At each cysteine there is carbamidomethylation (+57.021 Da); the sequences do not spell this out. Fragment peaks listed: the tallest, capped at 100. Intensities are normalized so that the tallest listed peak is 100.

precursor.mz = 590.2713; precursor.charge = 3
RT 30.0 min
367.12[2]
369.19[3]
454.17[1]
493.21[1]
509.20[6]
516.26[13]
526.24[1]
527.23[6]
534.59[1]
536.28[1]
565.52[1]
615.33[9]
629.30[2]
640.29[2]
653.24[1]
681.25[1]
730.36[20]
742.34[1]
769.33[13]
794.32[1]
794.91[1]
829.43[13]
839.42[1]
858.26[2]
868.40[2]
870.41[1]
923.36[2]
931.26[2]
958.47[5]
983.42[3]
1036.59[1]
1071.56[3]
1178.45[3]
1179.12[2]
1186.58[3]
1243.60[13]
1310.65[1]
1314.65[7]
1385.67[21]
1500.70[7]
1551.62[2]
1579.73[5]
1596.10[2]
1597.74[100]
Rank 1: GNPDAAGDLEVDVFGHR
Assignment confidence: 0.99
Next best: nothing close
Monoisotopic mass: 1767.8176 Da; Matched intensity: 81%; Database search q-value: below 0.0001; Organism: Periconia digitata; Order not fixed by the main ion series: G1-N2, G15-R17
Ions assigned: 367.12 (b4-NH3), 369.19 (y3), 509.20 (b6-NH3), 516.26 (y4), 536.28 (y9++), 615.33 (y5), 681.25 (b8-NH3), 730.36 (y6), 742.34 (y14-NH3++), 794.32 (b9-NH3), 829.43 (y7), 923.36 (b10-NH3), 958.47 (y8), 1071.56 (y9), 1186.58 (y10), 1243.60 (y11), 1314.65 (y12), 1385.67 (y13), 1500.70 (y14), 1579.73 (y15-H2O), 1597.74 (y15)

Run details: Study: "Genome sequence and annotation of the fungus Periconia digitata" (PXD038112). Sample organism: Periconia digitata. Recorded for this sample: strain: Y3 (CNCM I-4278); material: mycelium. Enzyme: trypsin. What were the spectra measured on? timsTOF Pro.